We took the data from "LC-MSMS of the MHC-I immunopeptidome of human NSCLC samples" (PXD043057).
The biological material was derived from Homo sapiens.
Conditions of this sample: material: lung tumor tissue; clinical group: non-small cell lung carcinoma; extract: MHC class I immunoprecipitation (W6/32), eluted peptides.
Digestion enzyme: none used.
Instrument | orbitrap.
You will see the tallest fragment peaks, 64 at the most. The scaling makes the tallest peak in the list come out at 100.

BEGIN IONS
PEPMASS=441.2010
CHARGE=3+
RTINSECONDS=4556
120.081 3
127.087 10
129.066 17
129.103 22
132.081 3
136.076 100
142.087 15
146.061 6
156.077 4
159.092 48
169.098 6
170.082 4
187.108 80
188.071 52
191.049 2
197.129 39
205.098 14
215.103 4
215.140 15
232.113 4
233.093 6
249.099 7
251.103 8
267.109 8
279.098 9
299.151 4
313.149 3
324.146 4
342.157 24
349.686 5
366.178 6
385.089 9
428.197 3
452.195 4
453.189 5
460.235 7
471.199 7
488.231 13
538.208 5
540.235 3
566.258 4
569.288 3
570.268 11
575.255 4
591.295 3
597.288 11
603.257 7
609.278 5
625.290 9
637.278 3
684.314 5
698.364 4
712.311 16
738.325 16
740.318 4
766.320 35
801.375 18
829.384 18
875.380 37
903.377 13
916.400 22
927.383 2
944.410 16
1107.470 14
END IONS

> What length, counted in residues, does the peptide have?
10 residues in total.

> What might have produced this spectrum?
EIYDCKVEHW - 0.99

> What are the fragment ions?
205.10 y1
342.16 y2
471.20 y3
570.27 y4
698.36 y5
349.69 y5^2
801.38 y6
916.40 y7
540.24 y8^2
324.15 y2-H2O
453.19 y3-H2O
215.14 a2
366.18 int(VEH)
136.08 imm Y
159.09 imm W